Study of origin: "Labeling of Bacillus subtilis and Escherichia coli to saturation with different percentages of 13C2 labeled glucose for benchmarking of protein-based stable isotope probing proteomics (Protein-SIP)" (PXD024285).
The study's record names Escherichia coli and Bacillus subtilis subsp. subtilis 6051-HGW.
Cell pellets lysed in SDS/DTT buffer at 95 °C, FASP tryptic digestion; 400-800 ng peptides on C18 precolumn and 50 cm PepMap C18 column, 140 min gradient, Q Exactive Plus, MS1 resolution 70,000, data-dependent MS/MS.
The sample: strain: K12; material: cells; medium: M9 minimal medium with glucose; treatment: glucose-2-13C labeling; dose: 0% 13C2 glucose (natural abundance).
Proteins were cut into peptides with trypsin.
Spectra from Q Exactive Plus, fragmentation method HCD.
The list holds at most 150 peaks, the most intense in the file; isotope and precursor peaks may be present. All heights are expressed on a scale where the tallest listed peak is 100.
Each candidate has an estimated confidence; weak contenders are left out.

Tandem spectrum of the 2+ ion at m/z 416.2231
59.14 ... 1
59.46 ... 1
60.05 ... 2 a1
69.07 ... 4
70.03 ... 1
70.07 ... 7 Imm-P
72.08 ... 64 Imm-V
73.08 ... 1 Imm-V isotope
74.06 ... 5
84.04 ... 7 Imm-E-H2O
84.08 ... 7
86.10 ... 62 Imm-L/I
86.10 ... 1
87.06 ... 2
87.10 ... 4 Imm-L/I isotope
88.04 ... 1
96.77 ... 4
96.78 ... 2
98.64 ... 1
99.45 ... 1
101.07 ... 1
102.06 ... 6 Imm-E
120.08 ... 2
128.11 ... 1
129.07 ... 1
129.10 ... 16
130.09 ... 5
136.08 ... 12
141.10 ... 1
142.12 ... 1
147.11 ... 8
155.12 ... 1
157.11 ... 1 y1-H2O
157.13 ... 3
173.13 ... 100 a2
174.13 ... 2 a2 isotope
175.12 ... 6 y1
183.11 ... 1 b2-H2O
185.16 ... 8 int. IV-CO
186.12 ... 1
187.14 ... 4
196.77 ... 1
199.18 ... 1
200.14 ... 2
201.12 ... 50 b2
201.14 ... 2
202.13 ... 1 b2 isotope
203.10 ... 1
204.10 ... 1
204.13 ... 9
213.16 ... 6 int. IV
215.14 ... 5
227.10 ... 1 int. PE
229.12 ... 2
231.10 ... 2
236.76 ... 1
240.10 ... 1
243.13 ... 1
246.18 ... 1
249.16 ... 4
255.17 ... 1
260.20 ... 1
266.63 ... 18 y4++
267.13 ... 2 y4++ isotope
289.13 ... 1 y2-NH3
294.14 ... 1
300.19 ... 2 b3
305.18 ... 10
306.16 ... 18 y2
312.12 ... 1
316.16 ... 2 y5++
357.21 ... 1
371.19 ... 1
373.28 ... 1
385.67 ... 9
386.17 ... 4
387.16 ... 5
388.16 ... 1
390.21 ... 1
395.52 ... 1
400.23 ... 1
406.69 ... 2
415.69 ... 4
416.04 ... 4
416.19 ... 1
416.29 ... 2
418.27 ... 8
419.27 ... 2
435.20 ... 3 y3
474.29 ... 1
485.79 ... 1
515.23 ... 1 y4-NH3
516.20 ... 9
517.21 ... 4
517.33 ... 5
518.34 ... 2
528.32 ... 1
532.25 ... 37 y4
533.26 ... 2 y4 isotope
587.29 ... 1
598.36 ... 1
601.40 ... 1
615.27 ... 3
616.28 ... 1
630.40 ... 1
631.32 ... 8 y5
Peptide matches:
#1 SIVPEMR [almost certain]
PTMs: none; Theoretical neutral mass: 830.4320 Da; Precursor mass error: -0.5 ppm; Explained intensity: 66%; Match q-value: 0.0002; Protein: UDP-N-acetylmuramate--L-alanine ligase (murC, P65471); Species: Escherichia coli; Measured neutral mass: 830.432 Da
Looks chimeric with: RDDEVIVLTGK (3+, m/z 415.57): y1 = 147.11, y2 = 204.13, y3 = 305.18, b3 = 387.16, y4 = 418.27, b4 = 516.20, y5 = 517.33, b5 = 615.27